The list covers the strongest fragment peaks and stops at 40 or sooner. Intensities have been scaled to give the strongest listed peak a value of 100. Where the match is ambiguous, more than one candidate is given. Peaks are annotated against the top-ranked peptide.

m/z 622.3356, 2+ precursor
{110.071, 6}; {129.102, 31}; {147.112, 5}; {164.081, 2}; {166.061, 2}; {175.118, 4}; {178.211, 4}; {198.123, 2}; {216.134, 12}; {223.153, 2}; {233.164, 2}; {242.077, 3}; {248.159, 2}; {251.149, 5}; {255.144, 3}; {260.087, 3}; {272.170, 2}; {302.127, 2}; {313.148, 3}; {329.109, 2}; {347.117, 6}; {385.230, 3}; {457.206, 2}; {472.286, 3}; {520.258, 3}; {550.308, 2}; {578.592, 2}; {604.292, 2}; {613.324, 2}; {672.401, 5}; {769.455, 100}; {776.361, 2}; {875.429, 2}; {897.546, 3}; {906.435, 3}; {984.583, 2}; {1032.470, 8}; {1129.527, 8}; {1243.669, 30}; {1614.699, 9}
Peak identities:
* 175.118 = y1
* 272.170 = y2
* 472.286 = y4
* 672.401 = y6
* 769.455 = y7
* 385.230 = y7++
* 897.546 = y8
* 984.583 = y9
* 550.308 = y10++
* 260.087 = b3
* 347.117 = b4
* 255.144 = y2-NH3
* 242.077 = b3-H2O
* 329.109 = b4-H2O
* 457.206 = b5-H2O
* 613.324 = prec-H2O++
* 198.123 = int(SK-H2O)
* 216.134 = int(SK)
ID: GSDSKPSLSLPR
How sure: 99%
Competing matches: -
Formula: C52H90N16O19; Monoisotopic mass: 1242.6568 Da; Error: -0.1 ppm; Explained intensity: 54%; Backbone bonds with an ion: 8 of 11; Precursor neutral mass: 1242.657 Da; Residues the ladder does not order: G1-S2, S7-L8, S9-L10

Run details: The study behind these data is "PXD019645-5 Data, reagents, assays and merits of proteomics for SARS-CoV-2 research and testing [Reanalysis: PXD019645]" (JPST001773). Proteins were subjected to digestion with trypsin. Measured on Orbitrap Fusion Lumos.